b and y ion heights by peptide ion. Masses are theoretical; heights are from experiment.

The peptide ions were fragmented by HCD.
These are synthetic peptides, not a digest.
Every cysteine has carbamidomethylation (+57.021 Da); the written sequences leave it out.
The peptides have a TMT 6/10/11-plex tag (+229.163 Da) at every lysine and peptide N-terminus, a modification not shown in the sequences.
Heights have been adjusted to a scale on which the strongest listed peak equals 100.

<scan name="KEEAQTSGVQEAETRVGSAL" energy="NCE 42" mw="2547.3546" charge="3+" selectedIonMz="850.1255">
<x>132.102 203.139 290.171 294.218 358.739 423.260 446.261 458.779 522.808 573.332 587.428 602.362 616.848 645.359 694.893 703.410 716.471 758.922 823.443 832.452 845.513 858.962 903.489 916.550 1032.532 1044.609 1145.657 1160.591 1173.619 1232.689 1259.659 1289.710 1316.680 1388.779 1403.713 1504.760</x>
<y>9 9 2 11 38 100 4 45 90 34 17 10 28 53 14 54 12 10 5 11 19 2 29 14 22 12 3 19 1 3 5 5 10 2 9 3</y>
<assignment>"y1" "y2" "y3" "b1^2+" "b2^2+" "b3^2+" "y5" "b4^2+" "b5^2+" "b6^2+" "b1" "y6" "b7^2+" "b8^2+" "b9^2+" "y7" "b2" "b10^2+" "b11^2+" "y8" "b3" "b12^2+" "y9" "b4" "y10" "b5" "b6" "y11" "b18^2+" "b7" "y12" "b8" "y13" "b9" "y14" "y15"</assignment>
</scan>

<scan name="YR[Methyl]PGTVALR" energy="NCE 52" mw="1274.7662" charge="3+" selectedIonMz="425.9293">
<x>175.119 280.182 282.179 288.203 308.692 359.216 359.240 393.234 409.740 442.277 458.309 559.356 563.350 616.378 713.430 818.472 917.541</x>
<y>100 12 3 10 6 6 21 33 4 2 9 4 2 7 5 2 1</y>
<assignment>"y1" "y5^2+" "b2^2+" "y2" "y6^2+" "b4^2+" "y3" "b1" "b5^2+" "y8^2+" "y4" "y5" "b2" "y6" "y7" "b5" "b6"</assignment>
</scan>

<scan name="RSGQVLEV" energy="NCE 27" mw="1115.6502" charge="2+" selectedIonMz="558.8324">
<x>118.086 247.129 329.695 360.213 379.230 386.271 435.772 500.293 530.325 658.383 757.452 870.536 999.578</x>
<y>2 4 2 3 10 2 32 100 1 2 5 7 2</y>
<assignment>"y1" "y2" "b4^2+" "y3" "b5^2+" "b1" "b6^2+" "b7^2+" "b3" "b4" "b5" "b6" "b7"</assignment>
</scan>

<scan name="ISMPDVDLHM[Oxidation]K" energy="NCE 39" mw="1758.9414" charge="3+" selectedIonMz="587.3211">
<x>330.689 343.254 376.276 387.231 430.286 444.744 494.278 523.311 561.327 600.318 619.326 660.370 773.406 872.475 987.502 1100.586 1102.576</x>
<y>71 45 98 19 55 5 7 50 100 2 10 12 83 7 88 21 2</y>
<assignment>"y3^2+" "b1" "y1" "y4^2+" "b2" "y5^2+" "y6^2+" "y2" "b3" "y8^2+" "b9^2+" "y3" "b5" "b6" "b7" "b8" "y7"</assignment>
</scan>